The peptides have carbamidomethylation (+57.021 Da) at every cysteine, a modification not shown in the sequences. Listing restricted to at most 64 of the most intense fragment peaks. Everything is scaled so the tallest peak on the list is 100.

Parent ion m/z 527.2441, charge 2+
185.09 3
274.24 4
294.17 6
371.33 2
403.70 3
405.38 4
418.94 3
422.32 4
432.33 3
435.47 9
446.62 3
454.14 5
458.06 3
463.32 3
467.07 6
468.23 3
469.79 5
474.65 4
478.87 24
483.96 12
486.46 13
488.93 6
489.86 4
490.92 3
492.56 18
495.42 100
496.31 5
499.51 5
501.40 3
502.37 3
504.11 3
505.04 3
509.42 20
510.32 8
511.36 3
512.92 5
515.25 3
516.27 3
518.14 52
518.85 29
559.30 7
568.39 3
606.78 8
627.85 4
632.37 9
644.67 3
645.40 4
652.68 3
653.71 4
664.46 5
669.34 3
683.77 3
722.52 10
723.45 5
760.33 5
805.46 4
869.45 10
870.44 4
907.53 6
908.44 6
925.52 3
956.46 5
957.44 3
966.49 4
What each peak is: y2 +FK 294.17 | y3 +Q 422.32 | y4 +H 559.30 | y5 +Y 722.52 | y6 +M(ox) 869.45 | y6^2 435.47 | y7 +S 956.46 | y7^2 478.87 | b2 +PS 185.09 | b4 +M(ox)Y 495.42 | b5 +H 632.37 | b6 +Q 760.33 | b7 +F 907.53 | y3-17 405.38 | precursor-18^2 518.14 | b4 isotope 496.31 | y5 isotope 723.45 | y6 isotope 870.44 | y7 isotope 957.44
Likeliest peptide: PSM(ox)YHQFK
Probability: 99%
Mods: oxidation on M3
Chemical formula: C48H68N12O13S
Precursor mass error: -1.2 ppm
Matched intensity: 52%
Backbone bonds with an ion: 7 of 7
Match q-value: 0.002
Measured neutral mass: 1052.474 Da
Specificity: one end was not made by the enzyme
Order not shown by the fragments: none

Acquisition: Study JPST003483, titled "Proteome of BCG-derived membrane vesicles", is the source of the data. The biological material was derived from Mycobacterium tuberculosis variant bovis BCG. Vesicle proteins (10 µg) separated by 12% SDS-PAGE, Coomassie stained, 4 gel pieces per lane excised, reduced, alkylated, trypsin in-gel digested; nanoLC-MS/MS on Orbitrap Velos Pro with Advance UHPLC. Peptides were generated by digestion with trypsin. Measurements were performed with LTQ Orbitrap Velos Pro as the instrument. Expect fragment mass errors of up to 0.5 m/z.